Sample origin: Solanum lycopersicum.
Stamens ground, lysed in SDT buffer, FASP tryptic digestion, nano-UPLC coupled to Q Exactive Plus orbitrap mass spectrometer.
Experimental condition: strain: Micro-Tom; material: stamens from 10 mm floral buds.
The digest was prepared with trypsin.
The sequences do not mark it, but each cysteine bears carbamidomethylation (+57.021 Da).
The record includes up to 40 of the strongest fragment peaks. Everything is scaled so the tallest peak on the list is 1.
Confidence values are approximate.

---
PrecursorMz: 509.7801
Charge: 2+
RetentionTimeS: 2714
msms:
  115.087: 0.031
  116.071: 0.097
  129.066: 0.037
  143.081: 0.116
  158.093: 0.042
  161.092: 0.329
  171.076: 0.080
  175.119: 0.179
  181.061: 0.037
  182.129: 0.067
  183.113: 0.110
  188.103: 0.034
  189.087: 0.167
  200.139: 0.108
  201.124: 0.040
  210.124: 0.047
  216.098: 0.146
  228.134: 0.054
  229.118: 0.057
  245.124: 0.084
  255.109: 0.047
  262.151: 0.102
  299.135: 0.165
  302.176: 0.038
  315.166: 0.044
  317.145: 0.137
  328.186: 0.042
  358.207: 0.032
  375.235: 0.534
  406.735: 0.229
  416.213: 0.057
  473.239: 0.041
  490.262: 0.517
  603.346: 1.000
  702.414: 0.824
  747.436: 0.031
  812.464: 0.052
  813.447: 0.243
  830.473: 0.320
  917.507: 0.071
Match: TSQVIDLSR - 99%
Mods: none
Theoretical neutral mass: 1017.5455 Da
Bond coverage: 8 of 8
Observed mass: 1017.546 Da
Stretches of unproven order: none
Identified fragments: 158.093: y1-NH3, 161.092: a2, 171.076: b2-H2O, 175.119: y1, 183.113: internal-LS-H2O, 188.103: internal-SQ-CO, 189.087: b2, 200.139: internal-QV-CO, 201.124: internal-LS, 216.098: internal-SQ, 228.134: internal-QV, 229.118: internal-ID, 245.124: y2-NH3, 262.151: y2, 299.135: b3-H2O, 302.176: y5^2+, 315.166: internal-SQV, 317.145: b3, 328.186: internal-VID, 358.207: y3-NH3, 375.235: y3, 406.735: y7-H2O^2+, 416.213: b4, 473.239: y4-NH3, 490.262: y4, 603.346: y5, 702.414: y6, 812.464: y7-H2O, 813.447: y7-NH3, 830.473: y7, 917.507: y8